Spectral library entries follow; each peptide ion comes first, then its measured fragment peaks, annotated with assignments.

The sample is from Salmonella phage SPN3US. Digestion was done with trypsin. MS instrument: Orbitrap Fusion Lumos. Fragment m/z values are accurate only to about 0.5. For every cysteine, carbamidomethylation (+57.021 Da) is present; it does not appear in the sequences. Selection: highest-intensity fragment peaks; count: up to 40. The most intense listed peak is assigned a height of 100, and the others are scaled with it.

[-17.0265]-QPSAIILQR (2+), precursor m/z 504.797
110.04 9%
120.08 16%
129.22 16%
130.16 8%
131.14 10%
141.06 13%
143.17 11%
147.17 14%
159.08 17%
175.18 22% [y1]
181.06 8% [a2]
187.10 9%
199.10 12%
201.14 13%
209.15 16% [b2]
221.21 9%
227.15 8%
268.21 9% [a3]
272.16 12%
278.18 10% [b3-18]
294.22 15%
295.21 11%
296.12 28% [b3]
303.17 18% [y2]
321.14 13%
339.21 18% [a4]
349.15 21% [b4-18]
367.13 49% [b4]
416.25 52% [y3]
417.12 12% [y3 isotope]
452.25 18% [a5]
480.26 19% [b5]
495.58 8%
496.40 7%
529.35 100% [y4]
642.48 47% [y5]
760.44 12%
800.50 19% [y7]
822.38 11%
937.42 18%
Match probability: 99%

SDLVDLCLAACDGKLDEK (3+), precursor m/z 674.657
129.13 65% [y1-18]
133.05 36%
136.11 47%
147.03 43% [y1]
157.07 39%
169.13 33%
175.15 48% [a2]
183.16 34%
185.12 46% [b2-18]
187.24 45%
197.14 54%
201.17 36%
203.15 60% [b2]
215.23 34%
231.07 51%
246.14 47%
256.14 36%
258.13 43%
274.15 58%
276.17 35% [y2]
284.09 54%
298.23 46% [b3-18]
302.09 100%
316.16 74% [b3]
328.21 38%
345.10 34%
369.40 34%
389.14 54%
415.28 42% [b4]
418.24 34%
665.94 37%
689.34 33% [y6]
804.59 54% [y14^2 or y7]
813.37 48%
835.38 54%
976.40 37%
1035.45 35% [y9]
1036.34 31%
1106.39 35%
1107.35 33%
Match probability: 99%

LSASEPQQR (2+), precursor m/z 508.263
129.21 7%
131.13 8%
147.12 13%
159.06 10%
173.15 29% [a2]
175.17 11% [y1]
183.17 25% [b2-18]
187.13 66%
201.19 29% [b2]
215.16 14%
230.17 14%
233.23 14%
248.16 73%
254.16 19% [b3-18]
261.16 18%
264.66 11% [y4^2]
270.04 8%
341.19 6% [b4-18]
356.95 7%
362.26 14%
395.23 24%
448.33 6%
458.67 10%
464.29 5%
490.30 34%
491.25 8%
511.25 7% [y4-17]
528.30 100% [y4]
529.34 6% [y4 isotope]
558.17 7%
622.27 5%
657.37 19% [y5]
686.39 8%
737.41 16%
744.36 52% [y6]
801.35 34%
815.41 62% [y7]
884.44 5% [y8-18]
902.41 42% [y8]
903.41 6% [y8 isotope]
Match probability: 99%

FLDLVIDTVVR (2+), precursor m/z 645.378
120.17 36%
128.23 64%
129.15 11%
136.08 27%
157.20 13%
171.24 9%
175.16 23% [y1]
185.28 10%
199.20 10%
201.26 10%
227.20 9%
229.19 20%
233.22 26% [a2]
243.13 11% [b2-18]
247.19 9%
257.17 16% [y2-17]
261.19 13% [b2]
275.21 53%
285.22 20%
300.23 9%
303.23 22%
342.19 17%
356.21 9% [y3-17]
360.19 67%
376.20 18% [b3]
401.27 23% [y7^2]
431.28 12%
474.30 11% [y4]
516.27 13%
627.29 12%
629.40 11%
702.38 20% [y6]
730.41 25%
801.44 14% [y7]
813.35 9%
831.43 97%
930.50 13%
987.50 100%
1029.49 22% [y9]
1134.57 18%
Match probability: 99%